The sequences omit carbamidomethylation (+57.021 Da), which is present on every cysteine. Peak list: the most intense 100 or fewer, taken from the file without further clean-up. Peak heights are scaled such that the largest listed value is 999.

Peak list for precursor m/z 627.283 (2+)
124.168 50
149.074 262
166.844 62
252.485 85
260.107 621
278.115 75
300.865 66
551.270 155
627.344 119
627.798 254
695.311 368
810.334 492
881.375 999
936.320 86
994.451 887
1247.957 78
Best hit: VCLSCTATGER
Match probability: 60%
Precursor neutral mass: 1252.551 Da
Assignments: y8 at 881.38; y9 at 994.45; b2 at 260.11

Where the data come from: The study's record names Spodoptera frugiperda and Trichoplusia ni. Conditions of this sample: strain: High Five; material: cells; extract: tryptic peptides, high pH reversed-phase prefractionated; method: MaxQuant Andromeda peak list, HCD FTMS. Digested with trypsin. Fragment peaks have been charge-reduced to 1+ wherever their charge could be determined.